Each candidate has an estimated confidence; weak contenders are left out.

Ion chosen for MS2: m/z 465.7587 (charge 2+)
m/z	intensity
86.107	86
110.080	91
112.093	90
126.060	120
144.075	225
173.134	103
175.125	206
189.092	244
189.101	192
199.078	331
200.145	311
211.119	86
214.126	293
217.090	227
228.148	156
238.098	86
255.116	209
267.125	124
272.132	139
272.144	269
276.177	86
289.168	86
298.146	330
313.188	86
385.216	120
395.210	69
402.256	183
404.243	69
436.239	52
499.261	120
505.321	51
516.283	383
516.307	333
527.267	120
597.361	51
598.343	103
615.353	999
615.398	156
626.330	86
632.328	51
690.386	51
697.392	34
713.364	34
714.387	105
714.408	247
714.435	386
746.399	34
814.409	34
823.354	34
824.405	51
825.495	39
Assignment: DTVVNINR (98%)
Mods: none; Chemical formula: C38H67N13O14; Theoretical neutral mass: 929.4930 Da; Mass error: +10.5 ppm; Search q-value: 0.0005
Fragment ions: 289.168 = y2, 516.283 = y4, 615.353 = y5, 714.435 = y6, 272.132 = y2-NH3, 385.216 = y3-NH3, 499.261 = y4-NH3, 697.392 = y6-NH3, 298.146 = b3-H2O, 313.188 = internal VVN

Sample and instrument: Recorded for this sample: organism: Helicobacter pylori. Protein digestion was performed with trypsin.